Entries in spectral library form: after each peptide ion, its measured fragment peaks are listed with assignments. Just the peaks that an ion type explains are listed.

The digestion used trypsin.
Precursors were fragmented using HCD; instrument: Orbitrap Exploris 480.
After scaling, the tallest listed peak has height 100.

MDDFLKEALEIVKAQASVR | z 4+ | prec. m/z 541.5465
104.053	100	Imm-M
120.081	37	Imm-F
219.082	22	a2
247.078	27	b2
362.107	19	b3
378.132	20	int(DDF)
486.305	32	y9^2+
514.635	22	y14^3+
550.827	41	y10^2+
560.318	44	y5
607.366	28	y11^2+
631.359	95	y6
639.695	26	y17^3+
640.032	44	y17^3+ iso1
642.896	17	y12^2+
678.049	60	y18^3+
707.411	42	y13^2+
707.916	51	y13^2+ iso1
759.452	67	y7
771.456	48	y14^2+
858.531	19	y8
P(correct): 99%

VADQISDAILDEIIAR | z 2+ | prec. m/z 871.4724
101.071	3	Imm-Q
143.118	6	a2
171.113	11	b2
175.119	5	y1
244.093	19	int(DQ)
246.156	7	y2
286.140	10	b3
315.130	13	int(ADQ)
357.178	5	int(DQI)
359.239	8	y3
386.203	4	a4
414.199	31	b4
428.214	11	int(ADQI)
472.324	6	y4
499.289	11	a5
527.287	12	b5
601.368	12	y5
716.395	18	y6
719.895	3	y13-18^2+
800.383	7	b8
829.479	40	y7
913.467	3	b9
942.562	23	y8
1013.601	23	y9
1128.630	22	y10
1215.660	100	y11
1328.743	23	y12
1571.820	3	y14
P(correct): 99%

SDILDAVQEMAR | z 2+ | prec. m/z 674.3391
175.120	9	y1
199.182	9	int(IL-28)
201.125	7	int(DI-28)
203.068	15	b2
227.176	4	int(IL)
229.119	10	int(DI)
288.154	5	a3
316.152	40	b3
342.207	6	int(DIL)
377.200	9	y3
429.240	5	b4
506.244	11	y4
617.270	5	y5-17
634.300	36	y5
733.369	35	y6
804.404	41	y7
919.436	100	y8
1032.523	53	y9
P(correct): 99%